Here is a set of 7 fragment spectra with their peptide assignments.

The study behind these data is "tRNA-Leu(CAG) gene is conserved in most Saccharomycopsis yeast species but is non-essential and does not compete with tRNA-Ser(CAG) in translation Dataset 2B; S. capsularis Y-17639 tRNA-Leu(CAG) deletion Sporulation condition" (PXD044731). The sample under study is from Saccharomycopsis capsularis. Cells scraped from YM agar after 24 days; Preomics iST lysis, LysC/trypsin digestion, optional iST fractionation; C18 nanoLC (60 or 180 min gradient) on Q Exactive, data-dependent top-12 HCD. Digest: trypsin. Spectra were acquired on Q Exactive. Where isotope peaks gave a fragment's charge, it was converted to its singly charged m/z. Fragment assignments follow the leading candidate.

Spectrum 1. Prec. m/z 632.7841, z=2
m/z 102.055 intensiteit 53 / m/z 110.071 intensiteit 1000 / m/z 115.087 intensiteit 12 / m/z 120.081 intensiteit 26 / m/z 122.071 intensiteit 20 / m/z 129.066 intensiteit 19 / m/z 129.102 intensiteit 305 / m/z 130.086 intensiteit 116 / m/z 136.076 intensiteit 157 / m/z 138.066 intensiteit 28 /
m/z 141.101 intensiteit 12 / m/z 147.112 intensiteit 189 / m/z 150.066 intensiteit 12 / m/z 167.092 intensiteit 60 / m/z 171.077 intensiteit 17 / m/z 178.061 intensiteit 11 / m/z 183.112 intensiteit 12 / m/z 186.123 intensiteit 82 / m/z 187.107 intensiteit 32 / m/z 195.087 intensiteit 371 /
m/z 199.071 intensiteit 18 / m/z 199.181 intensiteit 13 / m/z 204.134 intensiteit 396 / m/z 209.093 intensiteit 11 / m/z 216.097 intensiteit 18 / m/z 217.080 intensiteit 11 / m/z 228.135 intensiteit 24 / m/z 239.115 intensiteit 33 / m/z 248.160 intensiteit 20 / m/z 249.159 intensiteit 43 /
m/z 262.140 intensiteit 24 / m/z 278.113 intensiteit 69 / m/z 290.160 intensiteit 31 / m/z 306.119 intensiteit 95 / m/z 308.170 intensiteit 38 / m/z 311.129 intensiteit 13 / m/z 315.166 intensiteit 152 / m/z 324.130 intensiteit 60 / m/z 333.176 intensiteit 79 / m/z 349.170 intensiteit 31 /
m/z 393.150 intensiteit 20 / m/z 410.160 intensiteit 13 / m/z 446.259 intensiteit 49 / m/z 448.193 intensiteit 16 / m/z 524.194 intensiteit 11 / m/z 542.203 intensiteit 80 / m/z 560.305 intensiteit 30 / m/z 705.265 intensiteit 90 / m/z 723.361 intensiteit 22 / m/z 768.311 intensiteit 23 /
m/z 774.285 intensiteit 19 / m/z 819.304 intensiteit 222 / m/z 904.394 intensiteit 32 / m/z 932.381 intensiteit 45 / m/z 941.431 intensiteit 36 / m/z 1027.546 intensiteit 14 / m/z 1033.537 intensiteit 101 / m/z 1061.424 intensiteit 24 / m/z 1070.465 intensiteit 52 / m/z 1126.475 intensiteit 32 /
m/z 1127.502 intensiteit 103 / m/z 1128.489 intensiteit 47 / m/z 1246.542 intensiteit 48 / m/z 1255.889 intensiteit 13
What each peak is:
Imm-E: 102.055
Imm-H: 110.071
y1-H2O: 129.102
y1-NH3: 130.086
Imm-Y: 136.076
y1: 147.112
a2: 167.092
y2-H2O: 186.123
y2-NH3: 187.107
b2: 195.087
internal-ES-H2O: 199.071
y2: 204.134
internal-ES: 217.080
internal-NL: 228.135
internal-YN: 278.113
b3-H2O: 306.119
y3-H2O: 315.166
b3: 324.130
y3: 333.176
b4-H2O: 393.150
b7(2+): 410.160
y4: 446.259
b5-H2O: 524.194
b5: 542.203
y5: 560.305
b6: 705.265
y6: 723.361
b7: 819.304
a8: 904.394
b8: 932.381
y8: 941.431
b9: 1061.424
y10: 1127.502
Rank 1: HGESMYNLEGK
Posterior probability: 99%
Mods: none | Molecular formula: C53H81N15O19S | Precursor error: -1.4 ppm | Bonds covered: 9 of 10

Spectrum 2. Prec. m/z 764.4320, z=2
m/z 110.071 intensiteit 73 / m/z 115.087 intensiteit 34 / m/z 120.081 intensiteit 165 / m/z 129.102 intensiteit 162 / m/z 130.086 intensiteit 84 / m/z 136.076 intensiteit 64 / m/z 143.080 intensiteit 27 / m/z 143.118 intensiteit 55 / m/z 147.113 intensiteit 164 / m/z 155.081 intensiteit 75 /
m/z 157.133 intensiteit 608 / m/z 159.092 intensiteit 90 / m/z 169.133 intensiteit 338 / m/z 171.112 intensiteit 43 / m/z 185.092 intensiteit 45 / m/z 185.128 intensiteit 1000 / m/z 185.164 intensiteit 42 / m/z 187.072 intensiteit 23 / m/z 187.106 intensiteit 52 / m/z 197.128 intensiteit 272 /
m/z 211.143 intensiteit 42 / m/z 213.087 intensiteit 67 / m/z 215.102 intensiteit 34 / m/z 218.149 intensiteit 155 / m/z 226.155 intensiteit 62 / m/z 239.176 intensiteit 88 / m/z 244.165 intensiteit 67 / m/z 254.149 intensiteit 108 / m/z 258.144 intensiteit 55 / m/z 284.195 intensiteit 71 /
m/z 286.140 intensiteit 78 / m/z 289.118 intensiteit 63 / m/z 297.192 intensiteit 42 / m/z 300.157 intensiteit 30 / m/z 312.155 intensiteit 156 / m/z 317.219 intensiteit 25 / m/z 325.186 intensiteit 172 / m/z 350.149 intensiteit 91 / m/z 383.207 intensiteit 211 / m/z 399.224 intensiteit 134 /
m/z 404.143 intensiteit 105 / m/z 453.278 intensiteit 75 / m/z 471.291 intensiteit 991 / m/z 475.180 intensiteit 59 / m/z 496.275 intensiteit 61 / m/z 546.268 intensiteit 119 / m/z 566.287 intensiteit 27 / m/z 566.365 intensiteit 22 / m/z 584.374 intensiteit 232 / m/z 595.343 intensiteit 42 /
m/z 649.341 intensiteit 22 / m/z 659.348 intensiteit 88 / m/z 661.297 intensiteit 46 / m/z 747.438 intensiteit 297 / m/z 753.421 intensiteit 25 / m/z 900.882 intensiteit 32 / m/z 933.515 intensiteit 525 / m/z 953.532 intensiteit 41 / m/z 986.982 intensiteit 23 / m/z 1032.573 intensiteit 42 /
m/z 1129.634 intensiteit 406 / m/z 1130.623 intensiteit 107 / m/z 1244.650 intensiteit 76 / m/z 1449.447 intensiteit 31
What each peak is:
y1-H2O: 129.102
y1-NH3: 130.086
Imm-Y: 136.076
internal-AV-CO: 143.118
y1: 147.113
internal-PG: 155.081
a2: 157.133
Imm-W: 159.092
internal-PV-CO: 169.133
internal-AV: 171.112
internal-DP-CO: 185.092
b2: 185.128
internal-VD-CO: 187.106
internal-PV: 197.128
internal-LP: 211.143
internal-DP: 213.087
internal-VD: 215.102
y2: 218.149
internal-PGV: 254.149
b3: 284.195
internal-AVD: 286.140
internal-VDP: 312.155
y3: 317.219
internal-PGVA: 325.186
internal-WY: 350.149
internal-PVW: 383.207
b4: 399.224
y5: 471.291
b5: 496.275
internal-PVWY: 546.268
y6: 584.374
b6: 595.343
y7: 747.438
y8: 933.515
y10: 1129.634
Rank 1: LAVDPVWYLPGVAK
Posterior probability: 99%
Mods: none | Molecular formula: C75H114N16O18 | Precursor error: -0.2 ppm | Bonds covered: 11 of 13

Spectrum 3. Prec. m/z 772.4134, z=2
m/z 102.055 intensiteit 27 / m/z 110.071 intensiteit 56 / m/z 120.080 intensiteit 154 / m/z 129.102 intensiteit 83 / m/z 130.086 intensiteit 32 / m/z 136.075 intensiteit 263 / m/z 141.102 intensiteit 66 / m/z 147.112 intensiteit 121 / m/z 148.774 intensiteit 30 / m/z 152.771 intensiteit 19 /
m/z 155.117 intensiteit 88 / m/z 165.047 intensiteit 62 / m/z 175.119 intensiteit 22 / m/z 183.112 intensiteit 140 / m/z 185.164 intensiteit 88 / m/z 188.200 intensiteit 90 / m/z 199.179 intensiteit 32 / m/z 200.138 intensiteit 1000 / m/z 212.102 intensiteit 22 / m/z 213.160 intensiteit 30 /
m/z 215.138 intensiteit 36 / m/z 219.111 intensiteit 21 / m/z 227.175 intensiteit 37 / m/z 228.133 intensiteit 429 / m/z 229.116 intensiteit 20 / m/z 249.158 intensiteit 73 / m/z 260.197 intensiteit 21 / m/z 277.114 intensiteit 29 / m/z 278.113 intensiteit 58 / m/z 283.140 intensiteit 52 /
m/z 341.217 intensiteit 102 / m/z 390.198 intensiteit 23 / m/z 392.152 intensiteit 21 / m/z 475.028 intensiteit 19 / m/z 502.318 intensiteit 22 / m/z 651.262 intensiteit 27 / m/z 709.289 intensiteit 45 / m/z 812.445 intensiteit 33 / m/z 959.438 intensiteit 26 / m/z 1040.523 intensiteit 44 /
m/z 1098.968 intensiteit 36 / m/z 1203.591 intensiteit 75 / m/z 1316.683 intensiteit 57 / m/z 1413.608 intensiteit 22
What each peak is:
Imm-E: 102.055
Imm-F: 120.080
y1-H2O: 129.102
y1-NH3: 130.086
Imm-Y: 136.075
y1: 147.112
internal-II-CO: 199.179
a2: 200.138
internal-II: 227.175
b2: 228.133
y2: 260.197
internal-FE: 277.114
internal-YN: 278.113
b3: 341.217
internal-FEL: 390.198
internal-YNN: 392.152
y4: 502.318
y6: 812.445
y8: 1040.523
y9: 1203.591
y10: 1316.683
Rank 1: NIIYNNYFELIK
Posterior probability: 99%
Mods: none | Molecular formula: C74H110N16O20 | Precursor error: +2.6 ppm | Bonds covered: 7 of 11

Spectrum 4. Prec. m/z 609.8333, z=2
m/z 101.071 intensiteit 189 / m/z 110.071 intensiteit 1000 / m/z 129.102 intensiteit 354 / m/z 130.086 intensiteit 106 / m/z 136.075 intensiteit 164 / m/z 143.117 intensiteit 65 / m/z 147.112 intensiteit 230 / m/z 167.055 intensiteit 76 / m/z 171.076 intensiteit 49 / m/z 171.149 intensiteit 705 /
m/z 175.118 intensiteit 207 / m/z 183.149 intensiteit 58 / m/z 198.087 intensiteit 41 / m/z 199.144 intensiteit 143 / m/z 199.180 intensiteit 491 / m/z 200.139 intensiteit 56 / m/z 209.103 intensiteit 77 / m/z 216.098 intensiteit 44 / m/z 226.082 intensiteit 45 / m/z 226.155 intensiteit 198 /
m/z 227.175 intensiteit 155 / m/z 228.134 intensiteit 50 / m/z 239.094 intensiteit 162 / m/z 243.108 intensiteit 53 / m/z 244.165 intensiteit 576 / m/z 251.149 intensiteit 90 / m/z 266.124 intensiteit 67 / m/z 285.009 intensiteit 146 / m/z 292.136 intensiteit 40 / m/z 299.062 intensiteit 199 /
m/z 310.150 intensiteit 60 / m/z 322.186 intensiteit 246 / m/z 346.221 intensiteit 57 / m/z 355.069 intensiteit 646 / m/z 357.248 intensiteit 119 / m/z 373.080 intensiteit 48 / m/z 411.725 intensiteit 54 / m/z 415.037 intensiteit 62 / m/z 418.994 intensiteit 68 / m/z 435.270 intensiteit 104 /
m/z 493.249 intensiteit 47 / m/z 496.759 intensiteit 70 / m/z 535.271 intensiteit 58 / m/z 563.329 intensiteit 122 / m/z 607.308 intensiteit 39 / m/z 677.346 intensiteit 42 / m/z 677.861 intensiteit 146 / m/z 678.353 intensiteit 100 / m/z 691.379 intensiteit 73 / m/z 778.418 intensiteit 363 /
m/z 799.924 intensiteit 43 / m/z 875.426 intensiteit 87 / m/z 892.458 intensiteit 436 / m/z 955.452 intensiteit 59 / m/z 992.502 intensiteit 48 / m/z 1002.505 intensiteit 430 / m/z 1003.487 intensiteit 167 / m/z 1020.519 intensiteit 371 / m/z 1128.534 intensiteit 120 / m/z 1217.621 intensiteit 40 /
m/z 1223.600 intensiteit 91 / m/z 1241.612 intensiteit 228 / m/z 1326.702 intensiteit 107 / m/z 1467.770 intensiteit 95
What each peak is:
Imm-Q: 101.071
a2: 171.149
y1: 175.118
b2: 199.144
y2: 322.186
y3: 435.270
y4: 563.329
y6: 778.418
y7: 892.458
y8-H2O: 1002.505
y8-NH3: 1003.487
y8: 1020.519
Rank 1: VVQNSQQIFR
Posterior probability: 99%
Mods: none | Molecular formula: C53H87N17O16 | Precursor error: +0.3 ppm | Bonds covered: 7 of 9

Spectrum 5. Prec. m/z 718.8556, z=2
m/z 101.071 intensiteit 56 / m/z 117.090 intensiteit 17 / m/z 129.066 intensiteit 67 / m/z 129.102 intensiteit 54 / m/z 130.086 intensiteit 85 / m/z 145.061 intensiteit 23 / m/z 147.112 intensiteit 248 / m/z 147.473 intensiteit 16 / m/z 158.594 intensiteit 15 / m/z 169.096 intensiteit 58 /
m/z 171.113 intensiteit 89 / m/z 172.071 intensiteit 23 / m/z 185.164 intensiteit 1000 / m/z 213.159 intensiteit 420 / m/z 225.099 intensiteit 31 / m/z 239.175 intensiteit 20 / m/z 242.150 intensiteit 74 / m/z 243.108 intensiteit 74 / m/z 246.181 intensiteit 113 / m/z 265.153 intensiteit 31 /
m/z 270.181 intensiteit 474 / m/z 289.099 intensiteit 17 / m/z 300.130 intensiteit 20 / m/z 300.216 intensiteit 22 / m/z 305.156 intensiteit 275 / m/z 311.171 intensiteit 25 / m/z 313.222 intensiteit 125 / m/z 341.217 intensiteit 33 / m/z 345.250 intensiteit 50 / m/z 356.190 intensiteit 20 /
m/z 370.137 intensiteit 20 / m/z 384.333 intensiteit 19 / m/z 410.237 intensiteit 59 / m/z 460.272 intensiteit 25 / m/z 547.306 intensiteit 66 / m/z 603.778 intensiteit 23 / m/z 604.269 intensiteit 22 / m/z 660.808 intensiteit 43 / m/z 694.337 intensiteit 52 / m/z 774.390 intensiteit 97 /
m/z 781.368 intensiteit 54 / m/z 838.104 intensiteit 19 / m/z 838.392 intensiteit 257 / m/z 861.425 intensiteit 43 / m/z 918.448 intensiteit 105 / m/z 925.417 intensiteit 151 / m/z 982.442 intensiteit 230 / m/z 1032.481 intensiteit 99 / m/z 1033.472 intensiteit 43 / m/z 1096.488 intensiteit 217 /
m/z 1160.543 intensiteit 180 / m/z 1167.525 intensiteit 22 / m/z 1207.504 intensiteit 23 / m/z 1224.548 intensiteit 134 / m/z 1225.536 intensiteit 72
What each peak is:
internal-GA-CO: 101.071
internal-GA: 129.066
y1-H2O: 129.102
y1-NH3: 130.086
internal-GS: 145.061
y1: 147.112
internal-LG: 171.113
internal-NG: 172.071
a2: 185.164
b2: 213.159
internal-LGA: 242.150
internal-GAN: 243.108
y2: 246.181
b3: 270.181
internal-GANG: 300.130
a4: 313.222
b4: 341.217
y3: 345.250
internal-LGAN: 356.190
y4: 460.272
y5: 547.306
y13-H2O(2+): 603.778
y13-NH3(2+): 604.269
y14-NH3(2+): 660.808
y6: 694.337
y7: 781.368
y8: 838.392
y9-CH4SO: 861.425
y10-CH4SO: 918.448
y9: 925.417
y10: 982.442
y11: 1096.488
y13-CH4SO: 1160.543
y12: 1167.525
y13-NH3: 1207.504
y13: 1224.548
Rank 1: VLGANGSGSM[Oxidation]SDVVK
Posterior probability: 99%
Mods: oxidation on M10 | Molecular formula: C58H101N17O23S | Precursor error: -0.7 ppm | Bonds covered: 13 of 14

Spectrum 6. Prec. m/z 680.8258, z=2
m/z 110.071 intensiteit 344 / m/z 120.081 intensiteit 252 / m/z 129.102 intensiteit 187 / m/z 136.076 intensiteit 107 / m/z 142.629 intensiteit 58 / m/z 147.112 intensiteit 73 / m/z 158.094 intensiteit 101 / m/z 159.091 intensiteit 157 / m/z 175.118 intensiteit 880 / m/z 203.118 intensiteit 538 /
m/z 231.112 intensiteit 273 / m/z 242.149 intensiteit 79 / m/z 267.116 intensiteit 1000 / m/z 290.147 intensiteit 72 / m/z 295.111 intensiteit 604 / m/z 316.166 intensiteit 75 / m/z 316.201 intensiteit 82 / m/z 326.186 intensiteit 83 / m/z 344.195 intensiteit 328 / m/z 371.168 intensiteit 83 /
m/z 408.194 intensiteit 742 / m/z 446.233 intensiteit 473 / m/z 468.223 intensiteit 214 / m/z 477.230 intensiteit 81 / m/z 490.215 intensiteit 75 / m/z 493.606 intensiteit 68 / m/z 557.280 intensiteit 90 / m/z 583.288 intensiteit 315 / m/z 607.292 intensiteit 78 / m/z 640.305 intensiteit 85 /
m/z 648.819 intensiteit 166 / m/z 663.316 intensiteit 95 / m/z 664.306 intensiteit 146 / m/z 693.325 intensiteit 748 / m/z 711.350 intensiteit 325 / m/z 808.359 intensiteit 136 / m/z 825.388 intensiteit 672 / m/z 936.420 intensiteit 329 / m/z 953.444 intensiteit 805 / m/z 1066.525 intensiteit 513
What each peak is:
Imm-H: 110.071
Imm-F: 120.081
y1-NH3: 158.094
y1: 175.118
b2-CH4SO: 231.112
internal-IQ: 242.149
a2: 267.116
y2: 290.147
b2: 295.111
b3-CH4SO: 344.195
internal-QNQ: 371.168
b3: 408.194
y4: 446.233
y8-H2O(2+): 468.223
y8(2+): 477.230
y5: 583.288
prec-CH4SO(2+): 648.819
y6: 711.350
y7-NH3: 808.359
y7: 825.388
y8-NH3: 936.420
y8: 953.444
y9: 1066.525
Rank 1: M[Oxidation]FIQNQHVGDR
Posterior probability: 99%
Mods: oxidation on M1 | Molecular formula: C57H89N19O18S | Precursor error: +1.2 ppm | Bonds covered: 8 of 10

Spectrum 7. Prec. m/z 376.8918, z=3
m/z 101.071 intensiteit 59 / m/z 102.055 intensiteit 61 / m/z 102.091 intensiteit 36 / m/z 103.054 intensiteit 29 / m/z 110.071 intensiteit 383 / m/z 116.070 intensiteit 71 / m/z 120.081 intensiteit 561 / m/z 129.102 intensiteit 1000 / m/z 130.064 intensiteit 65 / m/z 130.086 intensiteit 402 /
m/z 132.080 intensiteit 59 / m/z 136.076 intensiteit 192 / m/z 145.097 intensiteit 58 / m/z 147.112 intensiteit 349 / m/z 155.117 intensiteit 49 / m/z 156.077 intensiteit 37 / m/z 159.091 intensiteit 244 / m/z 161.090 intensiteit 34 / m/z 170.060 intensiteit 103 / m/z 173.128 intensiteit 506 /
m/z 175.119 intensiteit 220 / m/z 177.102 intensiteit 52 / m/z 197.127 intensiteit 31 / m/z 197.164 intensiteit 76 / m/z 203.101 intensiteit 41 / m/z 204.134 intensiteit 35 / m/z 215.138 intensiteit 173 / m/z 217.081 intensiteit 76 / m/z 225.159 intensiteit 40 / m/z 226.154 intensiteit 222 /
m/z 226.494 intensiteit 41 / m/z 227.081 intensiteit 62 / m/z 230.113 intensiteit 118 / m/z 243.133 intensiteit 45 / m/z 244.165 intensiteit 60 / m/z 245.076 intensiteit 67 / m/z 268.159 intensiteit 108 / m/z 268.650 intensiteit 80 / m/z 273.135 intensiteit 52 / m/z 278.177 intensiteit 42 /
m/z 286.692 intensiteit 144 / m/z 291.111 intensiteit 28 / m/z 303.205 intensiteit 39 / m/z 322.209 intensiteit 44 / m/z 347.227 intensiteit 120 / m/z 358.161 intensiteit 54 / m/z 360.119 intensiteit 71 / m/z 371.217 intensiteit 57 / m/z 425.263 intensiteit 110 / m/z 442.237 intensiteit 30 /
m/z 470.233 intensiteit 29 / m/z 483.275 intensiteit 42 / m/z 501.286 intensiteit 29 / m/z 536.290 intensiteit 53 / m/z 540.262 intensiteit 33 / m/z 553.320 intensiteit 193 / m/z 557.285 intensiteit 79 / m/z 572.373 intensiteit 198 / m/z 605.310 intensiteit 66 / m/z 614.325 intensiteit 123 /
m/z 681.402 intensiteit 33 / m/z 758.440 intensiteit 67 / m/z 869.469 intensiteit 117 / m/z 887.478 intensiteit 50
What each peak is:
Imm-E: 102.055
y1-H2O: 129.102
y1-NH3: 130.086
y1: 147.112
b2-NH3: 225.159
y5-NH3(2+): 278.177
y5(2+): 286.692
y6(2+): 322.209
y3: 347.227
internal-LED: 358.161
prec-NH3(3+): 371.217
b5-NH3: 540.262
b5: 557.285
y5: 572.373
y7: 758.440
b8: 869.469
y8: 887.478
Rank 1: KLEDAPKSIK
Posterior probability: 99%
Mods: none | Molecular formula: C50H89N13O16 | Precursor error: -1.3 ppm | Bonds covered: 7 of 9